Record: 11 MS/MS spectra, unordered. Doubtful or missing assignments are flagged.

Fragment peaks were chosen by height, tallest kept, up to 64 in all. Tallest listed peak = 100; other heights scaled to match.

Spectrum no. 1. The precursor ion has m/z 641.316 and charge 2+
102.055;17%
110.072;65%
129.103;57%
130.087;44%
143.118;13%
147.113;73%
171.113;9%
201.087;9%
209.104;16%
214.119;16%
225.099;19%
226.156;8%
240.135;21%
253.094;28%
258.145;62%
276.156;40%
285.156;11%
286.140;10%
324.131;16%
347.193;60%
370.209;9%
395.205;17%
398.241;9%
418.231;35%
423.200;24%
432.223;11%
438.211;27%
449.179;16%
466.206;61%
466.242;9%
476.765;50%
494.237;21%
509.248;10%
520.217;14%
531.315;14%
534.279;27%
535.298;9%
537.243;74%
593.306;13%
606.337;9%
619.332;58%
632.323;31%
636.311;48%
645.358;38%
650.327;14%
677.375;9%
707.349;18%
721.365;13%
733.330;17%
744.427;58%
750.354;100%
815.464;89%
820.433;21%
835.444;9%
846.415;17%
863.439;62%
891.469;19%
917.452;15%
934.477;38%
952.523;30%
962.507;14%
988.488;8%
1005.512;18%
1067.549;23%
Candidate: not identified

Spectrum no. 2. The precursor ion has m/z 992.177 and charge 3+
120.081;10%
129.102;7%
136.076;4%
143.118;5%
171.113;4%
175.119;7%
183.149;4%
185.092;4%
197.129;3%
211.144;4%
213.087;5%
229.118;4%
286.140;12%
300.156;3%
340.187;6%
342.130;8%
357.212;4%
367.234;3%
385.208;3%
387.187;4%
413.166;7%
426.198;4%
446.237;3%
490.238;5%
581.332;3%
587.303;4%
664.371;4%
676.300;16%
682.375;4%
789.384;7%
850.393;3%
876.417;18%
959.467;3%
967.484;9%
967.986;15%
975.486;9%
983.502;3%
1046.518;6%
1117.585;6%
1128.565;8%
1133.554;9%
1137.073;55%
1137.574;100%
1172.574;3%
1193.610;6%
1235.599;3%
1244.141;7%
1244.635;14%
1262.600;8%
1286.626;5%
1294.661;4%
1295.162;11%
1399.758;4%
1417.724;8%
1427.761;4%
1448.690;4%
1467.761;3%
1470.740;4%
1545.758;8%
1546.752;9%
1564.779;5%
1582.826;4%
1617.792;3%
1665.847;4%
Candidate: unassigned

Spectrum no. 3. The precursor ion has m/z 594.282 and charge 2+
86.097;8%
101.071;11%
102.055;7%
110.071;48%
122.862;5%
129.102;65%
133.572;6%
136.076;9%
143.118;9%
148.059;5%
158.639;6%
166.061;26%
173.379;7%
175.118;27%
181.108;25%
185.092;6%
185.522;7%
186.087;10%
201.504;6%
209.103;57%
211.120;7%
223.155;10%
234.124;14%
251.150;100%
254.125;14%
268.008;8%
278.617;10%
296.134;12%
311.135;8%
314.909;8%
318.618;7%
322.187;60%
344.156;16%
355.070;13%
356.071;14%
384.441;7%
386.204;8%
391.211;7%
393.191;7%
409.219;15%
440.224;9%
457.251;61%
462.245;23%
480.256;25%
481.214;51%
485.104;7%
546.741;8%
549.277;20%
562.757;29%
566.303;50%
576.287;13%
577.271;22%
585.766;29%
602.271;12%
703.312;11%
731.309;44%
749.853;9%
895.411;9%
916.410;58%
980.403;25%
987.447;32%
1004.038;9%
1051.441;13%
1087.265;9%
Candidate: unknown

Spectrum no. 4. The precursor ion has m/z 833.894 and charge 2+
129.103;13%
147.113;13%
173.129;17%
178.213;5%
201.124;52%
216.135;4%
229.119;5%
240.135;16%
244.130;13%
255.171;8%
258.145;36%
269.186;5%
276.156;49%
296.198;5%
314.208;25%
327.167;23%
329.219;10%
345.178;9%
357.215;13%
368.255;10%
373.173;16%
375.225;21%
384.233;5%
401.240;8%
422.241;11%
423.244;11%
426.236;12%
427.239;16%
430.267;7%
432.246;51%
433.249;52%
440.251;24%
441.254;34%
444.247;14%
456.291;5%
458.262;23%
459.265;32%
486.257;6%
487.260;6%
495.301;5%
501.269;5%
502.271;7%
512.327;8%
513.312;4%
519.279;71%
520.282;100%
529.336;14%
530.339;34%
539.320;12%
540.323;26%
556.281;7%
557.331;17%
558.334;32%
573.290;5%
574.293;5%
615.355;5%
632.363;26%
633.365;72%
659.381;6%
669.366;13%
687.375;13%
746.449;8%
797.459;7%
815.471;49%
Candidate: KESFDVS(+79.97)KYQVEK (prob. 65%) or KESFDVSKY(+79.97)QVEK (prob. 20%) or KES(+79.97)FDVSKYQVEK (prob. 10%)
Too few site-determining ions to place the modification firmly.
Annotated peaks for the first candidate:
y1: 147.113
y2: 276.156
y3: 375.225
b2: 258.145
b3: 345.178
y1-H2O: 129.103
y3-H2O: 357.215
y4-NH3: 486.257
b2-H2O: 240.135
b3-H2O: 327.167

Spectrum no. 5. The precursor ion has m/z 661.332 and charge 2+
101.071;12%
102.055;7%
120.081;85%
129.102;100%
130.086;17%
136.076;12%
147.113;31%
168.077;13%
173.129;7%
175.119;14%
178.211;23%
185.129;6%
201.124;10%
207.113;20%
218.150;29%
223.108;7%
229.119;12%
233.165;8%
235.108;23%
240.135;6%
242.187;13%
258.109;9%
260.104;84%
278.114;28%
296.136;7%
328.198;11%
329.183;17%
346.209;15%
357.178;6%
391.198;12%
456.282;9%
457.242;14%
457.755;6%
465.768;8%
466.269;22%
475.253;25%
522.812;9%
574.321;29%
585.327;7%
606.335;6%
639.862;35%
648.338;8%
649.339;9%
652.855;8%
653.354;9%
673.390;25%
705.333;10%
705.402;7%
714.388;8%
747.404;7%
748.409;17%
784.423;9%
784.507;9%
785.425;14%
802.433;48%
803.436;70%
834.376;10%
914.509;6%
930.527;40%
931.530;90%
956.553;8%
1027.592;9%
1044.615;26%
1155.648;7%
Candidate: KISY(+79.97)SGIFQAK (prob. 55%) or KIS(+79.97)YSGIFQAK (prob. 20%) or KISYS(+79.97)GIFQAK (prob. 15%)
Too few site-determining ions to place the modification firmly.
Annotated peaks for the first candidate:
y1: 147.113
y2: 218.150
y3: 346.209
b2: 242.187
y1-H2O: 129.102
y1-NH3: 130.086
y2-NH3: 201.124
y3-H2O: 328.198
y3-NH3: 329.183
imm. Q: 101.071
imm. F: 120.081
imm. Y: 136.076

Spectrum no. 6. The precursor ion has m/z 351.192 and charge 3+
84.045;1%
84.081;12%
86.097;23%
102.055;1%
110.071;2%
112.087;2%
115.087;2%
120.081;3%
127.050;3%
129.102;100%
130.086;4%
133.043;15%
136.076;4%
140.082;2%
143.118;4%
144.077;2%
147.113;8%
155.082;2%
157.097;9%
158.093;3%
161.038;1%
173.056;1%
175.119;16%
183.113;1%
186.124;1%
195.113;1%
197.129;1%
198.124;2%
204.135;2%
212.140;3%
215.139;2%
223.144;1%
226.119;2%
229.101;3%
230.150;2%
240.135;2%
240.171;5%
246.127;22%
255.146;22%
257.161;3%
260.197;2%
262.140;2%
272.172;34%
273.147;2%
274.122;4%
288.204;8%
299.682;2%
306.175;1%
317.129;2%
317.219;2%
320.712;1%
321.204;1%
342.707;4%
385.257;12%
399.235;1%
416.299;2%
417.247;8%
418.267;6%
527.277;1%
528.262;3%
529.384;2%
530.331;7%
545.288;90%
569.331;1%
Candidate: KEIS(+79.97)KIPR at M+1 (prob. 99%)
Annotated peaks:
y1: 175.119
y2: 272.172
y3: 385.257
b3^2+: 186.124
y1-NH3: 158.093
y2-NH3: 255.146
b2-H2O: 240.135
a2: 230.150
imm. E-H2O: 84.045
imm. K-NH3: 84.081
imm. L/I: 86.097
imm. E: 102.055
imm. R-NH3: 112.087

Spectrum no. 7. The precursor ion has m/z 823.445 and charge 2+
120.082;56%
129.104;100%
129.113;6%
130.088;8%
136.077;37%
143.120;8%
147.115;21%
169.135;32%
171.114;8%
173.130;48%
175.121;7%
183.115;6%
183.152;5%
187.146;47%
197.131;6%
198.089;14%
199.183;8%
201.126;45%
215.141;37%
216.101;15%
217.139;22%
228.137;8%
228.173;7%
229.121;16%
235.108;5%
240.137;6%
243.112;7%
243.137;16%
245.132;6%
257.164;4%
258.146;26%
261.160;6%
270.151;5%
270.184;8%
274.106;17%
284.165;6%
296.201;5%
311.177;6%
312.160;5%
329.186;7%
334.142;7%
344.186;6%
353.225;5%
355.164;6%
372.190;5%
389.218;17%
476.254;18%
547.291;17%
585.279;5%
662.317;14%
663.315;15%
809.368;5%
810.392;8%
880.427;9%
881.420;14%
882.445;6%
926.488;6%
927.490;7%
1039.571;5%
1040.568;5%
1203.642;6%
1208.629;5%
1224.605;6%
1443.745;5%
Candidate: no reliable match

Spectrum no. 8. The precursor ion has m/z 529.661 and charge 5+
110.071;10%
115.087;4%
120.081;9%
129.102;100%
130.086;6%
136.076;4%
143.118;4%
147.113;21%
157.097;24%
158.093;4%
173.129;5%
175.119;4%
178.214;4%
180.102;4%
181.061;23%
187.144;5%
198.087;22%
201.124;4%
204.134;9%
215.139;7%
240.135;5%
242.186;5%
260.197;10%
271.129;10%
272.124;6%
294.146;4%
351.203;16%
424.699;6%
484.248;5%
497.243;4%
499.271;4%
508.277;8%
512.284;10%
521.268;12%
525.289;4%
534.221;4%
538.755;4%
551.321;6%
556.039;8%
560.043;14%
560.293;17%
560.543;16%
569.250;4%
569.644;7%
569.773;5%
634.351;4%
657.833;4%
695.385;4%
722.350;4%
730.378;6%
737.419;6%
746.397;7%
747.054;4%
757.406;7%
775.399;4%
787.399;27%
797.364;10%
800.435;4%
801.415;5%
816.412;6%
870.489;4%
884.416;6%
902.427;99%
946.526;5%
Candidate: not identified

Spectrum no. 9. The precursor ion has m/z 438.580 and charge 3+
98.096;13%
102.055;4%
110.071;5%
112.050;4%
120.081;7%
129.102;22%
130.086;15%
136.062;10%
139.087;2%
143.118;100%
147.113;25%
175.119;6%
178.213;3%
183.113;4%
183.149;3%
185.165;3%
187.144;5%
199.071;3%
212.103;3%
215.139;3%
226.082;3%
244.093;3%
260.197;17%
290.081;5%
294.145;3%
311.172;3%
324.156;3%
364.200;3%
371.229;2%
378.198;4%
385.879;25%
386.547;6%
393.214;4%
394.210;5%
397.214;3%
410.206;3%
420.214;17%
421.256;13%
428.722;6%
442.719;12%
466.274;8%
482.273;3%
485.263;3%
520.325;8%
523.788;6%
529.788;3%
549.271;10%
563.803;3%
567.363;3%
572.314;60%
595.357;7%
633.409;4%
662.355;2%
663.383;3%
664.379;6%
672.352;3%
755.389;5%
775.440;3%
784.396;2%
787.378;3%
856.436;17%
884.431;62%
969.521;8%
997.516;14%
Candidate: no peptide assigned

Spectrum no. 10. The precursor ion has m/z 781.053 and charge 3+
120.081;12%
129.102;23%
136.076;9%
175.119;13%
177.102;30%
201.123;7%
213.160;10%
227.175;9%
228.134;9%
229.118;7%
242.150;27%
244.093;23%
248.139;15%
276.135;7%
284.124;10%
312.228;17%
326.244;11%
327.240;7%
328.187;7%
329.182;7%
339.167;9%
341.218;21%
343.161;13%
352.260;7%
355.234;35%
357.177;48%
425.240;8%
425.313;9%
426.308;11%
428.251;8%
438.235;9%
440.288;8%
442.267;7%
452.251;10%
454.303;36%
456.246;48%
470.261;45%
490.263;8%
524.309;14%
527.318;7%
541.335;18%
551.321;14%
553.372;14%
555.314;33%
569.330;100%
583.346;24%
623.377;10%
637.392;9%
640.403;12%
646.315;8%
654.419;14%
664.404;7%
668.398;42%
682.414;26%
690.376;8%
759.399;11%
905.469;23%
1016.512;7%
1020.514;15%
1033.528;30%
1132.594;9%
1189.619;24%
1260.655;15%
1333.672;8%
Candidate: unassigned

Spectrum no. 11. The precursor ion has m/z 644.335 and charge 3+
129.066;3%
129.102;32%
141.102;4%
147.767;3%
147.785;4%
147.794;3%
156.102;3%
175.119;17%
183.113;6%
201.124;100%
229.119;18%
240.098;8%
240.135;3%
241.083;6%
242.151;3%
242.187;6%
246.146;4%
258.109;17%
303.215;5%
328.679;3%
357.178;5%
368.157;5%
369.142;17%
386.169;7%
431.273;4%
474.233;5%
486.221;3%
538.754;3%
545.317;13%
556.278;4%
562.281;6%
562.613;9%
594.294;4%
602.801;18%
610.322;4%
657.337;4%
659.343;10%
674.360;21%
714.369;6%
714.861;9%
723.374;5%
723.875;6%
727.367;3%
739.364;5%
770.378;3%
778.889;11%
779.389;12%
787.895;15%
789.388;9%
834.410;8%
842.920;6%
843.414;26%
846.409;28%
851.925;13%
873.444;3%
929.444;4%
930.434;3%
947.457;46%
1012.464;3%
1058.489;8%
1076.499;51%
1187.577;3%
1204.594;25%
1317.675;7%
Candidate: IKENEIKEIFSPIY(+79.97)K (prob. 99%)
Annotated peaks:
y7: 947.457
y7^2+: 474.233
y8: 1076.499
y8^2+: 538.754
y9: 1204.594
y9^2+: 602.801
y10: 1317.675
y10^2+: 659.343
b2: 242.187
y1-H2O: 129.102
y7-H2O: 929.444
y7-NH3: 930.434
y8-H2O: 1058.489
y9-NH3: 1187.577
y11-H2O^2+: 714.861
int(NEI): 357.178
int(ENEI): 486.221

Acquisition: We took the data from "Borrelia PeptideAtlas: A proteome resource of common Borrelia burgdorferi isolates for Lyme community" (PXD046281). The sample comes from Borreliella burgdorferi.